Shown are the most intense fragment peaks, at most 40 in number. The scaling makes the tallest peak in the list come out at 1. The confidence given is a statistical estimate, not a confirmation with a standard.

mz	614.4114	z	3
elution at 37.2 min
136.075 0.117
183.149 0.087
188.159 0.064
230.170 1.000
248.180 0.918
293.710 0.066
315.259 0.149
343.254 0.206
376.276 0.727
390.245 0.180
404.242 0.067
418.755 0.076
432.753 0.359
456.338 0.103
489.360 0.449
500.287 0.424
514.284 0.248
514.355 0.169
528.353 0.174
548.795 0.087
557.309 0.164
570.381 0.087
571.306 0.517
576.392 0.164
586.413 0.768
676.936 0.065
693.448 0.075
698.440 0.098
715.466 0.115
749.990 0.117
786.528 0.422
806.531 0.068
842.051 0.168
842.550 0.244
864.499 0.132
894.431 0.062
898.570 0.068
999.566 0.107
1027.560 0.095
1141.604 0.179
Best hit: (tmt)-LLNQK(tmt)PLSLK(tmt)
Est. probability: 0.99
Chemical formula: C77[13C]12H156N17[15N]3O20
Theoretical neutral mass: 1840.2118 Da
Backbone bonds with an ion: 8 of 9
Source protein: E3 ubiquitin-protein ligase LRSAM1 (Lrsam1, A0A8I6AEY5)
Protein positions: 555-564
Organism: Rattus norvegicus
Measured neutral mass: 1840.212 Da
Residues whose order the peaks leave open: P6-L7
Peak labels: cleaved tag = 230.170, a1 = 315.259, b1 = 343.254, y1 = 376.276, b2 = 456.338, y2 = 489.360, b5++ = 528.353, b3 = 570.381, y3 = 576.392, b8++ = 676.936, y8++ = 693.448, b4 = 698.440, y9++ = 749.990, y5 = 786.528

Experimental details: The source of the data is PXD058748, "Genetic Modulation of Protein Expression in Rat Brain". Sample source (organism): Rattus norvegicus. Sample details: material: whole brain. Digestion of the proteins employed trypsin. Instrument and fragmentation method: Orbitrap Fusion, HCD.